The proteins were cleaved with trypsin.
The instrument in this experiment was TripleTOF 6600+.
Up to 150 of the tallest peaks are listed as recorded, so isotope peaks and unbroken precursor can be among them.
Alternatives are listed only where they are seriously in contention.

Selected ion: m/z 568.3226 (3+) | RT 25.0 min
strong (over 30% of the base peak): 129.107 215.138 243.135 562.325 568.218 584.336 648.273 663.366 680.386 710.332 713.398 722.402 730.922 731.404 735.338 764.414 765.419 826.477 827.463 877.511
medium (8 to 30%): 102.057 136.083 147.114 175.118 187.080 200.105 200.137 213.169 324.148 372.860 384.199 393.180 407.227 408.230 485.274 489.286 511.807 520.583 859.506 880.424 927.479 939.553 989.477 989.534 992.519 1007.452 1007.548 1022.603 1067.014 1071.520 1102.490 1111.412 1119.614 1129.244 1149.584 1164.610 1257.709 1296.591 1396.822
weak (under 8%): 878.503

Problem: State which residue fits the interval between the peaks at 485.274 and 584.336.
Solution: With a residue mass of 99.068, valine (V) matches the gap of 99.062.

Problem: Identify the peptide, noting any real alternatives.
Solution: LENKVIELTQSLTSK (99%)

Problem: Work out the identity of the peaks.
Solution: 147.114: y1+, 663.366: y6+, 764.414: y7+, 877.511: y8+, 1119.614: y10+, 730.922: y13++, 243.135: b2+, 485.274: b4+, 584.336: b5+, 826.477: b7+, 939.553: b8+, 859.506: y8-H2O+, 989.534: y9-NH3+, 722.402: y13-NH3++, 680.386: b6-NH3+, 1022.603: b9-H2O+, 511.807: b9-H2O++, 215.138: a2+, 562.325: precursor-H2O+++, 102.057: imm(E), 765.419: y7+ 13C

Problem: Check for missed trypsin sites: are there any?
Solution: 1 missed, following K4.

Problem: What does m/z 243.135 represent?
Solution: Assignment for m/z 243.135: b2+, i.e. the first 2 residues (LE), charge 1+.

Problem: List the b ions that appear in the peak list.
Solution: b2, b4, b5, b7 and b8.

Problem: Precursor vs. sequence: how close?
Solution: The m/z should be 568.3244 in theory, so the error is -3.1 ppm.